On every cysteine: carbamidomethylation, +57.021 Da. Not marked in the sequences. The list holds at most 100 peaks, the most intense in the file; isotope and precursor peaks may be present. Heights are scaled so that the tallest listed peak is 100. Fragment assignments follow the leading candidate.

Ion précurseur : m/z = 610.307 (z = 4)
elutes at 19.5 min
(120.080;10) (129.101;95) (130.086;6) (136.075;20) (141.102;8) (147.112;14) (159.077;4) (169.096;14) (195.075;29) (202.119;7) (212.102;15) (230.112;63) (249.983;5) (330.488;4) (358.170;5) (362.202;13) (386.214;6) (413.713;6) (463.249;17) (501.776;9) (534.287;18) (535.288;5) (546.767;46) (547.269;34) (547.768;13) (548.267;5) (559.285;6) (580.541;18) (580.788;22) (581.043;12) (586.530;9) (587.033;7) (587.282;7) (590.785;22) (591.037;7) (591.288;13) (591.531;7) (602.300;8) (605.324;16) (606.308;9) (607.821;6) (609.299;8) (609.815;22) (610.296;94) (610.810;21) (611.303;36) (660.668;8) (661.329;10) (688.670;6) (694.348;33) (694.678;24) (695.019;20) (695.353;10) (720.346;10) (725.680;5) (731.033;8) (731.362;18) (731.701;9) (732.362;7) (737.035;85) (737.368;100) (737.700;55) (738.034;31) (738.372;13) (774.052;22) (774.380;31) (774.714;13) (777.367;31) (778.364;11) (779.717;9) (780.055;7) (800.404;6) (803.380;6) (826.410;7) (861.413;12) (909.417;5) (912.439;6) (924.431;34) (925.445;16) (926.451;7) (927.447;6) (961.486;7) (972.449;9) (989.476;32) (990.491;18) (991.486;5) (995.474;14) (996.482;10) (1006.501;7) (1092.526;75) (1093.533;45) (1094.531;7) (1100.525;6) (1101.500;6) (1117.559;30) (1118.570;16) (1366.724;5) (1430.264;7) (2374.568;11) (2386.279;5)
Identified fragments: 147.112 [y1 +K]; 362.202 [y4 +GSA]; 463.249 [y5 +T]; 534.287 [y6 +A]; 605.324 [y7 +A]; 720.346 [y8 +D]; 777.367 [y9 +G]; 924.431 [y10 +F]; 995.474 [y11 +A]; 1092.526 [y12 +P]; 546.767 [y12^2]; 912.439 [y18^2]; 990.491 [y19^2 +R]; 660.668 [y19^3]; 694.348 [y20^3 +T]; 737.035 [y21^3 +Q]; 779.717 [y22^3 +Q]; 230.112 [b2 +TQ]; 358.170 [b3 +Q]; 129.101 [y1-18]; 130.086 [y1-17]; 602.300 [y13-17^2]; 212.102 [b2-18]; 202.119 [a2]; 141.102 [internal-PA-28]; 159.077 [internal-TG]; 169.096 [internal-PA]; 386.214 [internal-QTR]; 732.362 [internal-PQNTYK]; 120.080 [immonium F]; 136.075 [immonium Y]; 535.288 [y6 isotope]; 547.269 [y12^2 isotope]; 547.768 [y12^2 2nd isotope]; 548.267 [y12^2 3rd isotope]; 694.678 [y20^3 isotope]; 737.368 [y21^3 isotope]; 737.700 [y21^3 2nd isotope]; 738.034 [y21^3 3rd isotope]; 778.364 [y9 isotope]; 780.055 [y22^3 isotope]; 996.482 [y11 isotope]; 1093.533 [y12 isotope]; 1094.531 [y12 2nd isotope]
Call: TQQTRPQNTYKPAFGDAATGSAK
Estimated probability: 98%
Modified residues: none
Calculated monoisotopic mass: 2437.1986 Da
Cleavages seen: 15 of 22
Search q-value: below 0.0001
Observed mass: 2437.199 Da

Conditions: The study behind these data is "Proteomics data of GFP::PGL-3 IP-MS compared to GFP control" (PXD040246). The origin of the sample is Caenorhabditis elegans. The sample: material: embryos; treatment: heat stress (26 °C); extract: GFP-Trap immunoprecipitation. Protein digestion was performed with trypsin. The measurements used Orbitrap Exploris 480 as the mass spectrometer and HCD for fragmentation.